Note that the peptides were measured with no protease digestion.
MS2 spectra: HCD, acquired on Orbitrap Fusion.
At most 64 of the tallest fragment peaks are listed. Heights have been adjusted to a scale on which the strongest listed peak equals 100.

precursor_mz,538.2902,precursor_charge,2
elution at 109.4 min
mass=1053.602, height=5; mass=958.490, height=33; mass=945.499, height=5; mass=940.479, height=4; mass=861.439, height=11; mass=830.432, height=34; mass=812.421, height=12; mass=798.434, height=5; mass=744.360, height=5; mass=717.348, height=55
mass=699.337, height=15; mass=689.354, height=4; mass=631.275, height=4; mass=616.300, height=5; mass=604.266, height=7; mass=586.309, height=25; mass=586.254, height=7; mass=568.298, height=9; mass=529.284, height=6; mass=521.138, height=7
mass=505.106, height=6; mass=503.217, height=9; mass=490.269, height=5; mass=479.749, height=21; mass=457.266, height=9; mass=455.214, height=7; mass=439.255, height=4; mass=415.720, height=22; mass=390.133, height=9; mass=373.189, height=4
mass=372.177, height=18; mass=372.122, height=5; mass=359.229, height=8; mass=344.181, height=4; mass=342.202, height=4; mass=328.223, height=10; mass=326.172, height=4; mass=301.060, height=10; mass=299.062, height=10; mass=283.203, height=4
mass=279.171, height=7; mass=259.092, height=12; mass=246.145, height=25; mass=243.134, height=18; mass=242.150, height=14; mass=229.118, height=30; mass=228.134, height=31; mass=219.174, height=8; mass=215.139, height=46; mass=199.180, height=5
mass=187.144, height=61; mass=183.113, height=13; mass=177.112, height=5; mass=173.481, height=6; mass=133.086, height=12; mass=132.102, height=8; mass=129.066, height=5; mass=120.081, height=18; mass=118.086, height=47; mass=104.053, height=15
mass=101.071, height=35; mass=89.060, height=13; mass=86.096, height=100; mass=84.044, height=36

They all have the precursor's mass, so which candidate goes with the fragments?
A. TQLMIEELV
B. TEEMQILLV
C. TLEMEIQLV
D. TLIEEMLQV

Choice D, TLIEEMLQV. The number of matched b and y ions is 2 for A, 2 for B, 8 for C and 12 for D.

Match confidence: very high
Identified fragments: 86.096 is immonium L/I; 187.144 is a2; 717.348 is b6; 118.086 is y1; 215.139 is b2; 84.044 is immonium E-H2O; 101.071 is immonium Q; 830.432 is b7; 958.490 is b8; 228.134 is y2-H2O; 229.118 is y2-NH3; 246.145 is y2; 586.309 is b5; 243.134 is internal-IE; 372.177 is internal-IEE; 699.337 is b6-H2O; 104.053 is immonium M; 242.150 is internal-LQ; 259.092 is internal-EE; 812.421 is b7-H2O; 861.439 is y7; 328.223 is b3; 457.266 is b4; 390.133 is internal-EEM; 503.217 is internal-IEEM; 568.298 is b5-H2O; 359.229 is y3; 529.284 is precursor-H2O++; 372.122 is internal-EEM-H2O; 490.269 is y4; 373.189 is internal-MLQ; 689.354 is a6; 342.202 is y3-NH3; 940.479 is b8-H2O; 439.255 is b4-H2O